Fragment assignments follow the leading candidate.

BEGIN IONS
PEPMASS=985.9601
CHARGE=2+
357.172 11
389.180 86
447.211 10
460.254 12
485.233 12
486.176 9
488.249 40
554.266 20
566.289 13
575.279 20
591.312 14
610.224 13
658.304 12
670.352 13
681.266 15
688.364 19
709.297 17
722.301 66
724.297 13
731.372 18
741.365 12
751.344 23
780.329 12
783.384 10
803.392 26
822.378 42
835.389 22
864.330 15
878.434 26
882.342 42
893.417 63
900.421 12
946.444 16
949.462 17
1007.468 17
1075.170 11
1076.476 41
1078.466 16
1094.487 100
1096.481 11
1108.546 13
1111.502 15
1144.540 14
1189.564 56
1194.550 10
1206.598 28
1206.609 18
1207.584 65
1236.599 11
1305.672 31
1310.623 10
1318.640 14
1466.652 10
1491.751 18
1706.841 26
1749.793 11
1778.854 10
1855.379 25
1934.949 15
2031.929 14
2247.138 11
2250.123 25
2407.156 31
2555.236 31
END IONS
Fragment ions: [(722.301, "y_6+"), (835.389, "y_7+"), (1111.502, "y_9+"), (357.172, "b_3+"), (485.233, "b_4+"), (731.372, "b_6+"), (1007.468, "b_8+"), (658.304, "y_6-CH4SO+"), (1094.487, "y_9-NH3+"), (566.289, "b_5-H2O+")]
Top hit: ENIQVFEFELPSEDM(+15.99)K (confidence 90%)
Elemental formula: C87H131N19O31S; Calculated mass: 1969.8979 Da; Mass error: +3.9 ppm; Backbone bonds with an ion: 7 of 15; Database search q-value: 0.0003; Measured neutral mass: 1969.906 Da; Order taken from the database: E1-I3, V5-F6, P11-K16

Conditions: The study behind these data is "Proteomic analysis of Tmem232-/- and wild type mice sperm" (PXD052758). Organism(s): Mus musculus. Sample details: material: sperm from caudal epididymis; time: 8 weeks old; multiplexed genotypes: Tmem232 knockout and wild type. Enzyme: trypsin. Instrument | timsTOF Pro. Peaks come from MaxQuant's processed lists, in which most multiply charged fragments are given as 1+.